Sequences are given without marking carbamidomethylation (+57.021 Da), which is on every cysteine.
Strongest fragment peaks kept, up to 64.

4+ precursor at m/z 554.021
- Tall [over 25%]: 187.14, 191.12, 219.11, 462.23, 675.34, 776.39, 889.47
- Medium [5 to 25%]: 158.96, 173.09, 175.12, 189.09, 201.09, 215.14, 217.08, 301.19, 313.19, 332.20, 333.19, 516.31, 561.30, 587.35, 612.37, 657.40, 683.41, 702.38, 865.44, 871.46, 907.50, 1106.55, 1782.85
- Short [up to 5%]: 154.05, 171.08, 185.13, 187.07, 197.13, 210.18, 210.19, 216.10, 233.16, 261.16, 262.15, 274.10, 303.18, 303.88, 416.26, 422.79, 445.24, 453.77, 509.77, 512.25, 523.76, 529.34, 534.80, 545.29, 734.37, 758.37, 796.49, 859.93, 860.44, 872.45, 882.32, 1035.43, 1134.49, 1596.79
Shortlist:
  TISEGEEM[Oxidation]LKDVYDASKPGK [fairly confident, 90%]
Monoisotopic mass: 2212.0569 Da | Explained intensity: 24% | Backbone bonds with an ion: 9 of 19 | Source protein: DNA primase DnaG (dnaG, A0A060HGP2) | Location: 114-133 | Organism: Nitrososphaera viennensis | Observed mass: 2212.055 Da | Order not fixed by the main ion series: T1-I2, S3-E4, G5-E6, M8-V12, S16-K17, P18-K20
Peak identities:
ion	m/z
a2	187.14
b2-H2O	197.13
b2	215.14
int. SEG	274.10
y3	301.19
int. SKP	313.19
y5	516.31
y6	587.35
y7	702.38
y13++	734.37
y8	865.44
y14	1596.79
y16	1782.85

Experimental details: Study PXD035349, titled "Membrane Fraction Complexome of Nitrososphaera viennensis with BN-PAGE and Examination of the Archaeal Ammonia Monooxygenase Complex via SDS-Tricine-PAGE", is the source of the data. This sample is of Nitrososphaera viennensis EN76 origin. The sample: strain: EN76; material: membrane fraction; medium: freshwater medium with ammonium chloride and pyruvate; setting: continuous bioreactor culture; extract: n-dodecyl-beta-D-maltoside solubilised membrane proteins, gel bands. Enzymatic digestion was performed using trypsin. Source instrument: Q Exactive HF. Fragment m/z values are singly charged equivalents where a charge could be assigned, and as recorded otherwise.